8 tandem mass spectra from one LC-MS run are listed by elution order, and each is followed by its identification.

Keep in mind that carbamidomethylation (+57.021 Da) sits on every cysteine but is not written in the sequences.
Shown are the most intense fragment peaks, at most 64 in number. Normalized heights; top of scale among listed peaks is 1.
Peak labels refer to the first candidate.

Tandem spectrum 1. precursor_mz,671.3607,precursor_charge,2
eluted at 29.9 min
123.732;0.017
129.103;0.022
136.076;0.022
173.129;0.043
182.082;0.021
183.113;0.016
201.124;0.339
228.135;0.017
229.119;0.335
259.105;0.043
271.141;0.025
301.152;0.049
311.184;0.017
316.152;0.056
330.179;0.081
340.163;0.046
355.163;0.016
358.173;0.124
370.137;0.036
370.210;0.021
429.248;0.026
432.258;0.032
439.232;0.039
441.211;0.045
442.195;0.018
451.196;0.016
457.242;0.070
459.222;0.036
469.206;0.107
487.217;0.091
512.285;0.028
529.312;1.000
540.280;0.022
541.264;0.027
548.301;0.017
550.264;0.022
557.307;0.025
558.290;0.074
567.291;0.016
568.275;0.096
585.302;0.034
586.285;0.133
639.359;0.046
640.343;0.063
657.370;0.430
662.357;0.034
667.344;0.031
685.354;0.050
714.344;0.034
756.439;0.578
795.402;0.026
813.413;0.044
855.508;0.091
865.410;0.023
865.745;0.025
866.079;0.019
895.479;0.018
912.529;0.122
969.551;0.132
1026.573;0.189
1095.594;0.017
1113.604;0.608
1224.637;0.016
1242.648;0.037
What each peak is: 201.124: a(2), 228.135: internal VQ, 229.119: b(2), 259.105: internal SGGG, 271.141: internal GGGV, 311.184: internal PGR, 316.152: b(3), 355.163: b(4)-H2O, 370.210: y(7)-NH3²⁺, 432.258: y(4), 459.222: a(6), 469.206: b(6)-H2O, 487.217: b(6), 512.285: y(5)-NH3, 529.312: y(5), 548.301: y(12)-H2O²⁺, 557.307: y(12)²⁺, 558.290: a(7), 568.275: b(7)-H2O, 586.285: b(7), 639.359: y(6)-H2O, 640.343: y(6)-NH3, 657.370: y(6), 662.357: precursor-H2O²⁺, 667.344: b(8)-H2O, 685.354: b(8), 756.439: y(7), 795.402: b(9)-H2O, 813.413: b(9), 855.508: y(8), 912.529: y(9), 969.551: y(10), 1026.573: y(11), 1095.594: y(12)-H2O, 1113.604: y(12), 1224.637: y(13)-H2O, 1242.648: y(13)
Possible identities: {"VESGGGVVQPGRSL": "99%"}
Modifications: none
Intensity explained: 84%
Neutral mass: 1340.707 Da

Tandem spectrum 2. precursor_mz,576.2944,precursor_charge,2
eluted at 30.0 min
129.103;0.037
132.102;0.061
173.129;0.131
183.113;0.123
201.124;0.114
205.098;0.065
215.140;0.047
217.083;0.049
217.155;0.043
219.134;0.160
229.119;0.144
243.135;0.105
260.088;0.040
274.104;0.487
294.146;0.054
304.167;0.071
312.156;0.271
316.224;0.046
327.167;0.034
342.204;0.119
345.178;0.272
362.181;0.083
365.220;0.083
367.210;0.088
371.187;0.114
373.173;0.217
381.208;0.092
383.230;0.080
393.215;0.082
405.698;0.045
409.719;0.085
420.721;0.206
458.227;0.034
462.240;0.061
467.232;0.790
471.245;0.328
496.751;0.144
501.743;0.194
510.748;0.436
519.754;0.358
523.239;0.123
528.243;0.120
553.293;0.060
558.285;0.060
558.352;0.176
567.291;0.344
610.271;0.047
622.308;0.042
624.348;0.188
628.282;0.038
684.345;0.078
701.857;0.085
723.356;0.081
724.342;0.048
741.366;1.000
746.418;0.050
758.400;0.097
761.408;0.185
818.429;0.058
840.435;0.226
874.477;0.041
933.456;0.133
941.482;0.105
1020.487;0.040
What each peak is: 132.102: y(1), 183.113: a(2), 201.124: y(2)-H2O, 219.134: y(2), 260.088: internal GDS, 294.146: b(3)-H2O, 304.167: b(6)-NH3²⁺, 312.156: b(3), 362.181: y(7)-H2O²⁺, 371.187: y(7)²⁺, 373.173: y(4)-H2O, 381.208: b(7)²⁺, 393.215: b(4)-H2O, 409.719: b(8)²⁺, 420.721: y(8)²⁺, 458.227: b(9)-H2O²⁺, 462.240: y(9)-H2O²⁺, 467.232: b(9)²⁺, 471.245: y(9)²⁺, 501.743: b(10)-H2O²⁺, 510.748: b(10)²⁺, 528.243: y(5), 567.291: precursor-H2O²⁺, 624.348: b(6), 684.345: y(6), 723.356: y(7)-H2O, 724.342: y(7)-NH3, 741.366: y(7), 761.408: b(7), 818.429: b(8), 840.435: y(8), 933.456: b(9), 941.482: y(9), 1020.487: b(10)
Possible identities: {"[Gln->pyro-Glu]-QVTVGRHGDSL": "99%"}
Modifications: cyclisation to pyroglutamate on the N-terminus
Intensity explained: 66%
Protein match: Keratin, type II cytoskeletal 2 epidermal (KRT2, P35908)
Neutral mass: 1150.574 Da

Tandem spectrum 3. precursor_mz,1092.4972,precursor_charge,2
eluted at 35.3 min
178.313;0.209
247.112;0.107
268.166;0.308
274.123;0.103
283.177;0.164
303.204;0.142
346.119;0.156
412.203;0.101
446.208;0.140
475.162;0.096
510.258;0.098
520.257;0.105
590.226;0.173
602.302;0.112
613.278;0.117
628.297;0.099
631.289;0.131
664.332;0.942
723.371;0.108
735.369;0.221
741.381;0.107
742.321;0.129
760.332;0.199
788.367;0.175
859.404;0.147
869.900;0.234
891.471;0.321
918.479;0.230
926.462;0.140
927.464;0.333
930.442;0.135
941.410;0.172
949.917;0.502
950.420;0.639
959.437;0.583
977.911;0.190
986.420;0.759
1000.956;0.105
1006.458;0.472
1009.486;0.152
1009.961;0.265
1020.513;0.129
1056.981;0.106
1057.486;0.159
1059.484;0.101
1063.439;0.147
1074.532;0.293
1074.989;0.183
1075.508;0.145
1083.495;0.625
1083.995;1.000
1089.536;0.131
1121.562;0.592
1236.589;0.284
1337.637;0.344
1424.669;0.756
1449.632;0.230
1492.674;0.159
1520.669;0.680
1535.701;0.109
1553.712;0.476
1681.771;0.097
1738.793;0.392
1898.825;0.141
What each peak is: 268.166: b(3)-H2O, 274.123: internal LC, 283.177: internal PGK, 346.119: internal CGQ, 446.208: b(4), 475.162: internal CGQE, 510.258: y(4), 613.278: b(6)-H2O, 631.289: b(6), 664.332: y(6), 735.369: y(7), 742.321: b(7)-H2O, 760.332: b(7), 869.900: y(16)²⁺, 891.471: y(8), 941.410: y(17)-NH3²⁺, 949.917: y(17)²⁺, 950.420: y(17)²⁺ M+1, 959.437: b(18)²⁺, 1000.956: b(19)-H2O²⁺, 1006.458: y(18)²⁺, 1009.961: b(19)²⁺, 1020.513: y(9), 1056.981: y(19)²⁺, 1057.486: y(19)²⁺ M+1, 1063.439: b(10), 1083.495: precursor-H2O²⁺, 1083.995: precursor-NH3²⁺, 1121.562: y(10), 1236.589: y(11), 1337.637: y(12), 1424.669: y(13), 1449.632: b(13), 1492.674: a(14), 1520.669: b(14), 1535.701: y(14)-H2O, 1553.712: y(14), 1681.771: y(15), 1738.793: y(16), 1898.825: y(17)
Possible identities: {"ATLCGQESTDTERAPGKDTF": "99%"}
Modifications: only the fixed ones
Intensity explained: 74%
Protein match: Mannan-binding lectin serine protease 2 (MASP2, O00187)
Neutral mass: 2182.980 Da

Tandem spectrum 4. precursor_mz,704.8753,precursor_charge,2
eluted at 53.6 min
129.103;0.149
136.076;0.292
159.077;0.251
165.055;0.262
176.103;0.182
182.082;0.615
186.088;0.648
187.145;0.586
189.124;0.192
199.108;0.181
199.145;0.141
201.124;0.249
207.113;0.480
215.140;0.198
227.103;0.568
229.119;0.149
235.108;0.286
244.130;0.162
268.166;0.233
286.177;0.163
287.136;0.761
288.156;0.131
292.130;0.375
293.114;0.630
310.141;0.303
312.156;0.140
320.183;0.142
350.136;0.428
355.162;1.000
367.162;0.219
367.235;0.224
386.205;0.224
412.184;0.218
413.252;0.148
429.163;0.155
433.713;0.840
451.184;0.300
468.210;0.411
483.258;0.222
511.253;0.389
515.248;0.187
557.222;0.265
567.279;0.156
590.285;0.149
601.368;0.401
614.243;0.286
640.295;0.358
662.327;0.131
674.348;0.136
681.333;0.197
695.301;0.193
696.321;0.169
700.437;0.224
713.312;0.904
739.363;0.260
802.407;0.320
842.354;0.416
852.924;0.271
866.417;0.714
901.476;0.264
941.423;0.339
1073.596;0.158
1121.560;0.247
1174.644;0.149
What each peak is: 189.124: y(2), 207.113: a(2), 235.108: b(2), 601.368: y(6), 700.437: y(7), 1073.596: y(11), 1121.560: b(11), 1174.644: y(12)
Possible identities: {"SFTGSTQVGKQVGL": "90%"}
Modifications: none
Intensity explained: 11%
Protein match: Alpha-aminoadipic semialdehyde dehydrogenase (ALDH7A1, P49419)
Neutral mass: 1407.736 Da
Apparently also in the isolation window: SDPEQGVEVTGQY, 2+, precursor 704.82. Ions: 182.082: y(1), 310.141: y(2), 367.162: y(3), 429.163: b(4), 468.210: y(4), 557.222: b(5), 567.279: y(5), 614.243: b(6), 696.321: y(6), 713.312: b(7), 842.354: b(8), 941.423: b(9)

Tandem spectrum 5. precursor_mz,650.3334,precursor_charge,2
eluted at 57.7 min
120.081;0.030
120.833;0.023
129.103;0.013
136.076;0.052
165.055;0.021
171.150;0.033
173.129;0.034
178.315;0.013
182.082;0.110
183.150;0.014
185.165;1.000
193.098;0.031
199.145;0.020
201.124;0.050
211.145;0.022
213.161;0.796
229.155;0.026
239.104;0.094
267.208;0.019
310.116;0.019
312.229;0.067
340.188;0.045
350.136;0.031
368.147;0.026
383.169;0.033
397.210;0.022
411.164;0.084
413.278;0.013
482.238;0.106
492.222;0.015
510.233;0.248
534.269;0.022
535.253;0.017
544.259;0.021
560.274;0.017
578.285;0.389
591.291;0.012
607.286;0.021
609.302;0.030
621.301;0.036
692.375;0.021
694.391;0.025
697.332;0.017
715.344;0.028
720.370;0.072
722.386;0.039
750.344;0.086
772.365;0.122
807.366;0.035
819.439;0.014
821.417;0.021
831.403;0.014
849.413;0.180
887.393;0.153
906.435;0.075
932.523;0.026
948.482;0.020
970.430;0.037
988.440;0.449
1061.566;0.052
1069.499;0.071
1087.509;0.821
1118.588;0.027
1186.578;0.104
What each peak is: 136.076: imm(Y), 171.150: internal VV-CO, 173.129: internal VT-CO, 182.082: y(1), 183.150: internal PL-CO, 185.165: a(2), 199.145: internal VV, 201.124: internal VT, 211.145: internal PL, 213.161: b(2), 239.104: y(2), 310.116: internal DGH, 312.229: b(3), 340.188: internal PLE, 350.136: y(3)-H2O, 368.147: y(3), 397.210: internal PLEG, 411.164: internal TDGH, 413.278: b(4), 535.253: y(10)-H2O²⁺, 544.259: y(10)²⁺, 560.274: y(5)-H2O, 578.285: y(5), 694.391: a(7), 697.332: y(6)-H2O, 715.344: y(6), 722.386: b(7), 772.365: y(7), 819.439: b(8), 887.393: y(8), 932.523: b(9), 970.430: y(9)-H2O, 988.440: y(9), 1061.566: b(10), 1069.499: y(10)-H2O, 1087.509: y(10), 1118.588: b(11), 1186.578: y(11)
Possible identities: {"IVVTDGHPLEGY": "99%"}
Modifications: none
Intensity explained: 80%
Protein match: Collagen alpha-1(VI) chain (COL6A1, P12109)
Neutral mass: 1298.652 Da

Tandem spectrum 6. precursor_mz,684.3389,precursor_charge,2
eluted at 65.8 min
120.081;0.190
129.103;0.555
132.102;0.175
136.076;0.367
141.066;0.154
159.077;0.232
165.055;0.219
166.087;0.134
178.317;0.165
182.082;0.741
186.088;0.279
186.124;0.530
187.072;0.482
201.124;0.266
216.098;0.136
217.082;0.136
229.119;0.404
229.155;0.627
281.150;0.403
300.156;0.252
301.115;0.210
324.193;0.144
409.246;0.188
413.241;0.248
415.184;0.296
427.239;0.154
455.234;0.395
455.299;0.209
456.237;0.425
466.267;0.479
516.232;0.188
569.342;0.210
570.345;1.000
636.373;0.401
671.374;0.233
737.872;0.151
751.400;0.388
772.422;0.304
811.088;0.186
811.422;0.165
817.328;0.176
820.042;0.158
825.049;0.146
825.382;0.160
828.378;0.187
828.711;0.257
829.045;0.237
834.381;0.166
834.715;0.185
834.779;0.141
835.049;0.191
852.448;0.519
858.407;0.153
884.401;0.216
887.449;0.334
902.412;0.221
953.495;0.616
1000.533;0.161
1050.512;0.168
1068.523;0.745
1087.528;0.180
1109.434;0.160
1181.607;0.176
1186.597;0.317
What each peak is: 136.076: imm(Y), 159.077: a(2), 182.082: y(1), 186.124: internal GK, 187.072: b(2), 201.124: internal DL-CO, 217.082: internal DT, 229.119: internal DL, 281.150: y(2), 300.156: b(3), 409.246: y(3), 415.184: b(4), 466.267: y(4), 516.232: b(5), 636.373: y(6), 751.400: y(7), 852.448: y(8), 884.401: b(9)-H2O, 902.412: b(9), 953.495: y(9), 1050.512: y(10)-H2O, 1068.523: y(10), 1087.528: b(11), 1181.607: y(11), 1186.597: b(12)
Possible identities: {"ADLDTTDGLGKVY": "99%"}
Modifications: none
Intensity explained: 48%
Protein match: Nidogen-1 (NID1, P14543)
Neutral mass: 1366.663 Da

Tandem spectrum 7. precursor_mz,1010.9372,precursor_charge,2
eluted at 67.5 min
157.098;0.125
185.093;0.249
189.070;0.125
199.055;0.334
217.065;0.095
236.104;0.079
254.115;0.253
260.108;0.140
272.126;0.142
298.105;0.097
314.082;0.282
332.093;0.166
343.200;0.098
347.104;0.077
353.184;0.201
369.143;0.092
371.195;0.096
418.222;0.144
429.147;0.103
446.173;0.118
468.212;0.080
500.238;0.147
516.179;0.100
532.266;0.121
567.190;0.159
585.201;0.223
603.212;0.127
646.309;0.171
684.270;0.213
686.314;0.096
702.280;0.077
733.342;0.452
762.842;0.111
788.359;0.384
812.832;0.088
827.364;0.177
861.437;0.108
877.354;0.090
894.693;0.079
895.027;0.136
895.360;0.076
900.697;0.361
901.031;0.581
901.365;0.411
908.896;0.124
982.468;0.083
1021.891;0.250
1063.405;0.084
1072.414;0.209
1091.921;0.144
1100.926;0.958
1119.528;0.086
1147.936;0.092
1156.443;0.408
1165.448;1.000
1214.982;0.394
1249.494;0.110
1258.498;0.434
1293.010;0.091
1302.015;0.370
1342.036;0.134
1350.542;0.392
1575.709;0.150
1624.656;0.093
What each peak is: 260.108: b(2), 446.173: b(4), 762.842: b(13)²⁺, 788.359: y(12)²⁺, 827.364: b(14)²⁺, 908.896: b(15)²⁺, 982.468: y(7), 1119.528: y(8), 1575.709: y(12)
Possible identities: {"VCADPCQAHRTLDEYW": "90%"}
Modifications: only the fixed ones
Intensity explained: 10%
Protein match: Uromodulin (UMOD, P07911)
Neutral mass: 2019.860 Da

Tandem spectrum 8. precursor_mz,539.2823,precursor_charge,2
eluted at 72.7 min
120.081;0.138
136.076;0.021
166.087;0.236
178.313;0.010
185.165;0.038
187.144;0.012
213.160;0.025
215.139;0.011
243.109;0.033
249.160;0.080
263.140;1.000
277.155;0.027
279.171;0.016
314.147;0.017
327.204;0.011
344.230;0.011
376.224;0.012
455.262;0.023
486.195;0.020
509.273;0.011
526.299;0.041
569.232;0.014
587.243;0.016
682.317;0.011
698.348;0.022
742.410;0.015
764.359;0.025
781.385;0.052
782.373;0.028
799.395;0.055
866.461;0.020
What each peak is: 120.081: imm(F), 166.087: y(1), 185.165: a(2), 213.160: b(2), 279.171: y(2), 314.147: internal NQA, 327.204: b(3), 455.262: b(4), 509.273: b(5)-NH3, 526.299: b(5), 698.348: b(7), 781.385: b(8)-H2O, 782.373: b(8)-NH3, 799.395: b(8)
Possible identities: {"VINQAGDTIF": "99%"}
Modifications: none
Intensity explained: 35%
Protein match: Beta-1,4-galactosyltransferase 1 (B4GALT1, P15291)
Neutral mass: 1076.550 Da

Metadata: The sample was taken from Homo sapiens. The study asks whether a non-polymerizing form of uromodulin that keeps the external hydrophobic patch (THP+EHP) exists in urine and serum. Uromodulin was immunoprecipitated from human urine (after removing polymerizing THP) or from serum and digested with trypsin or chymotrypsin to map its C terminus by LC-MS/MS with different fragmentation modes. Sample details: method: Orbitrap Fusion Lumos, chymotrypsin digest, EThcD. The digestion used chymotrypsin. The experiment used HCD for fragmentation.